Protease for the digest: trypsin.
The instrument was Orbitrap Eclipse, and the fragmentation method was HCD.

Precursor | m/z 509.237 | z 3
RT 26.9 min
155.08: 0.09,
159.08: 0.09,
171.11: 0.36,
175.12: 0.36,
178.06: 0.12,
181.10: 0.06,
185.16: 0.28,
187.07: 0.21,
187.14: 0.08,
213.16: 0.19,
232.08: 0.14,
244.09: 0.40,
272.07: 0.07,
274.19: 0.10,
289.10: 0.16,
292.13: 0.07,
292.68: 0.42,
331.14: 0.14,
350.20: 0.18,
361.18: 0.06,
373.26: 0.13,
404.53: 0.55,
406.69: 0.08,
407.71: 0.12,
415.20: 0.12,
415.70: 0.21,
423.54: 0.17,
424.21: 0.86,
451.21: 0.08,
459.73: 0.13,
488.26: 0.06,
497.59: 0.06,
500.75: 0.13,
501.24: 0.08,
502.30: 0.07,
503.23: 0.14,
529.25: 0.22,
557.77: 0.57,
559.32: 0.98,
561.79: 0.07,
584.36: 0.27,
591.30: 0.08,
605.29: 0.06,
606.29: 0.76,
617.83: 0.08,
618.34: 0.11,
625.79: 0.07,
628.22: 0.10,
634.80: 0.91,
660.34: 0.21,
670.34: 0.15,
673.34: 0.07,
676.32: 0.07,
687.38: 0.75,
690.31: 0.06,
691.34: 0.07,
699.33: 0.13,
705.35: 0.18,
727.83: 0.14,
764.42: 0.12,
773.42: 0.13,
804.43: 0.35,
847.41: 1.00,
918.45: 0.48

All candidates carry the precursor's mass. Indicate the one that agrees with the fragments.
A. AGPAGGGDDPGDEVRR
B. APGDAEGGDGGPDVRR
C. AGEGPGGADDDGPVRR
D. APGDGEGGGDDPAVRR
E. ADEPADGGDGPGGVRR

AGEGPGGADDDGPVRR, option C. Match counts for b and y ions: 3 for A, 4 for B, 12 for C, 2 for D and 3 for E.

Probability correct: 99%
Interpreted peaks: 175.12 -> y1 | 584.36 -> y5 | 292.68 -> y5++ | 350.20 -> y6++ | 407.71 -> y7++ | 500.75 -> y9++ | 529.25 -> y10++ | 557.77 -> y11++ | 606.29 -> y12++ | 634.80 -> y13++ | 423.54 -> y13+++ | 699.33 -> y14++ | 727.83 -> y15++ | 625.79 -> y13-H2O++ | 690.31 -> y14-H2O++ | 503.23 -> precursor-H2O+++ | 244.09 -> internal GEG